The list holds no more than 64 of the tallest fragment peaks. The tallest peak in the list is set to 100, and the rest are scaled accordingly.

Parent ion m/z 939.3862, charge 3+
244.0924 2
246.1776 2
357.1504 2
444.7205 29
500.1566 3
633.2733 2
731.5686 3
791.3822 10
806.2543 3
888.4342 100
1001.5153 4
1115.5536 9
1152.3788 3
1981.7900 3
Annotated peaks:
* 791.3822 = y6
* 888.4342 = y7
* 444.7205 = y7++
* 1001.5153 = y8
* 1115.5536 = y9
* 244.0924 = b2
* 806.2543 = b7
* 500.1566 = b4-H2O
* 1152.3788 = b10-H2O
Top candidate: ENNC(cam)C(cam)GASNYTDWENIPGMAK(gg)DR
Estimated probability: 90%
Alternative assignments: none found
Formula: C113H170N36O43S3 | Calculated monoisotopic mass: 2815.1385 Da | Cleavages seen: 6 of 22 | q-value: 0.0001 | Protein match: CD63 antigen (Cd63, P41731) | Location: 142-164 | Organism: Mus musculus | Precursor neutral mass: 2815.137 Da

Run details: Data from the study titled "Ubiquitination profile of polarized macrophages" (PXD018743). The specimen is from Mus musculus. Experimental condition: material: macrophages; treatment: vehicle (PBS); extract: K-ε-GG ubiquitin remnant peptide enrichment. Proteolytic enzyme: trypsin. Fragmentation was carried out by HCD, with Q Exactive as the instrument.